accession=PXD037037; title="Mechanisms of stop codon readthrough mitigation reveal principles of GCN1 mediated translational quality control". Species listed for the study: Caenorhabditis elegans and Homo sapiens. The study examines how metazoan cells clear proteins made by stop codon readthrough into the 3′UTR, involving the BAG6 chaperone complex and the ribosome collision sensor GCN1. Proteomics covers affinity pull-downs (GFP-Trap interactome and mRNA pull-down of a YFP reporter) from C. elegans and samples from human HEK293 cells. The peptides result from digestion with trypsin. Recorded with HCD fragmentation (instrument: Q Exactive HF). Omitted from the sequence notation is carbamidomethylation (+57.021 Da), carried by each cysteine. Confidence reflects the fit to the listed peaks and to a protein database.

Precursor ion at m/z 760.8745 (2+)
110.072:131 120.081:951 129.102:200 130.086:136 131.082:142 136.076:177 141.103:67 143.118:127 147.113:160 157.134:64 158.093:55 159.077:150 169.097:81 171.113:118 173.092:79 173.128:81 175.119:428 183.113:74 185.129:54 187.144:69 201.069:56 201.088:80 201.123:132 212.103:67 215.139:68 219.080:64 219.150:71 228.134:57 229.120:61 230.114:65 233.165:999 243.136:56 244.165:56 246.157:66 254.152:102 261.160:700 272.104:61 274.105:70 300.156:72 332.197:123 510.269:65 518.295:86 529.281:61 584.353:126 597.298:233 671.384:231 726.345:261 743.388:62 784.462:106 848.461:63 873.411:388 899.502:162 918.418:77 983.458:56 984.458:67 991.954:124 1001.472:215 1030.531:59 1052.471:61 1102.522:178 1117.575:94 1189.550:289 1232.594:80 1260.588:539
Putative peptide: FLASTQFESTYAR
P(correct): 99%
Theoretical neutral mass: 1519.7307 Da
Cleavages seen: 10 of 12
From protein: Puromycin-sensitive aminopeptidase (pam-1, Q4TT88)
Location: 199-211
Precursor neutral mass: 1519.734 Da
Peaks accounted for:
110.072 131 ?
120.081 951 imm F
129.102 200 ?
130.086 136 ?
131.082 142 int. AS-CO
136.076 177 imm Y
141.103 67 ?
143.118 127 ?
147.113 160 ?
157.134 64 int. LA-CO
158.093 55 y1-NH3
159.077 150 int. AS
169.097 81 ?
171.113 118 ?
173.092 79 ?
173.128 81 ?
175.119 428 y1
183.113 74 ?
185.129 54 int. LA
187.144 69 ?
201.069 56 ?
201.088 80 ?
201.123 132 ?
212.103 67 int. TQ-H2O
215.139 68 ?
219.080 64 ?
219.150 71 ?
228.134 57 ?
229.120 61 ?
230.114 65 int. TQ
233.165 999 a2
243.136 56 ?
244.165 56 ?
246.157 66 y2
254.152 102 ?
261.160 700 b2
272.104 61 ?
274.105 70 ?
300.156 72 ?
332.197 123 b3
510.269 65 y4
518.295 86 ?
529.281 61 ?
584.353 126 ?
597.298 233 y5
671.384 231 ?
726.345 261 y6
743.388 62 ?
784.462 106 ?
848.461 63 ?
873.411 388 y7
899.502 162 ?
918.418 77 ?
983.458 56 y8-H2O
984.458 67 y8-H2O 13C
991.954 124 ?
1001.472 215 y8
1030.531 59 ?
1052.471 61 ?
1102.522 178 y9
1117.575 94 ?
1189.550 289 y10
1232.594 80 ?
1260.588 539 y11
Probably mixed in: MSADSMDISPQAIR (2+, m/z 761.35): 219.080 is b2; 584.353 is y5; 671.384 is y6; 899.502 is y8; 1030.531 is y9; 1117.575 is y10; 1232.594 is y11